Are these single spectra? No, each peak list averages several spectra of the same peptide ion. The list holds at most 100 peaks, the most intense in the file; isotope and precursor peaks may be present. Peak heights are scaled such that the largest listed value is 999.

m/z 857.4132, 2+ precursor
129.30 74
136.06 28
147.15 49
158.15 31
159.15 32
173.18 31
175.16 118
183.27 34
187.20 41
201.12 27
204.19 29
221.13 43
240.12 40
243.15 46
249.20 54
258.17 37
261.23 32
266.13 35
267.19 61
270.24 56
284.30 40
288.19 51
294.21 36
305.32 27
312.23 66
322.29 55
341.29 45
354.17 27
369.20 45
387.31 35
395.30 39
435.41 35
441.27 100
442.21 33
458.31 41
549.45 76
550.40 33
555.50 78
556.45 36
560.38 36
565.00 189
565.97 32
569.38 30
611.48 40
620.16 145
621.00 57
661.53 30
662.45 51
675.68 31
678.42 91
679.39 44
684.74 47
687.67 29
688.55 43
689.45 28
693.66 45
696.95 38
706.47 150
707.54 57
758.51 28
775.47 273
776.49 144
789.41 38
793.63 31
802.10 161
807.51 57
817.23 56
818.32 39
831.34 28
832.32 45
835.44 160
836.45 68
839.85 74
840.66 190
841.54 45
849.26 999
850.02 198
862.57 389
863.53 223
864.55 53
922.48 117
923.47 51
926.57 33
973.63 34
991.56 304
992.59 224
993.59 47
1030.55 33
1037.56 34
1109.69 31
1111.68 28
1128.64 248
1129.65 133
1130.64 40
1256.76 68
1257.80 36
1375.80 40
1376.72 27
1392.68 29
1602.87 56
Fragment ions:
  175.16 y1
  322.29 y2
  435.41 y3
  549.45 y4
  678.42 y5
  775.47 y6
  862.57 y7
  991.56 y8
  1128.64 y9
  565.00 y9++
  1256.76 y10
  458.31 b4
  1392.68 b12
  158.15 y1-NH3
  305.32 y2-NH3
  758.51 y6-NH3
  973.63 y8-H2O
  1111.68 y9-NH3
  620.16 y10-H2O++
  312.23 b3-NH3
  441.27 b4-NH3
  569.38 b5-NH3
  706.47 b6-NH3
  835.44 b7-NH3
  922.48 b8-NH3
  442.21 b4-NH3 iso1
  550.40 y4 iso1
  679.39 y5 iso1
  707.54 b6-NH3 iso1
  776.49 y6 iso1
  836.45 b7-NH3 iso1
  863.53 y7 iso1
  923.47 b8-NH3 iso1
  992.59 y8 iso1
  1129.65 y9 iso1
  1257.80 y10 iso1
Assignment: QSIEQHESPENIFR
Probability correct: 0.99
Alternative assignments: none in contention
PTMs: none | Molecular formula: C73H112N22O26 | Calculated monoisotopic mass: 1712.8118 Da | Explained intensity: 49%

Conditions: Sample source (organism): Zea mays. Acquired with HCD fragmentation. MS2 resolution: low (0.5 m/z tolerance).